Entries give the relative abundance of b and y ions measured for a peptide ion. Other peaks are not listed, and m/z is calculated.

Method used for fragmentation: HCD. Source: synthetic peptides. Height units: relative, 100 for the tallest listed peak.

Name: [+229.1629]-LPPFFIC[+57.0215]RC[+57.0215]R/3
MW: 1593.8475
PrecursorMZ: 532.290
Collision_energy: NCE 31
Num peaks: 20
175.119 13 y1
246.129 3 y3^2
326.144 2 y4^2
335.150 5 y2
343.254 58 b1
382.686 4 y5^2
440.307 9 b2
456.221 4 y6^2
491.251 1 y3
578.281 5 y8^2
626.808 100 y9^2
630.860 5 b8^2
651.281 5 y4
684.428 44 b4
710.875 8 b9^2
764.365 2 y5
831.497 25 b5
911.434 2 y6
944.581 3 b6
1155.555 1 y8

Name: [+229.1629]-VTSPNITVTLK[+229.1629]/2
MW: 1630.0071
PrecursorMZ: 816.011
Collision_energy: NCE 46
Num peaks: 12
329.239 100 b1
376.276 59 y1
430.286 67 b2
517.318 57 b3
590.407 30 y3
689.476 11 y4
728.414 49 b5
790.524 10 y5
841.498 11 b6
903.608 2 y6
942.546 7 b7
1114.703 2 y8

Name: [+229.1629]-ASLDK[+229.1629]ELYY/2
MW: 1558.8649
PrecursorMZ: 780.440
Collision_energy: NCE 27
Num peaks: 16
301.207 15 b1
345.145 3 y2
388.239 7 b2
487.308 9 b5^2
501.323 6 b3
551.829 44 b6^2
608.371 78 b7^2
616.350 49 b4
689.903 100 b8^2
944.529 35 y5
973.608 1 b5
1059.556 7 y6
1102.651 1 b6
1172.640 3 y7
1215.735 2 b7
1259.672 11 y8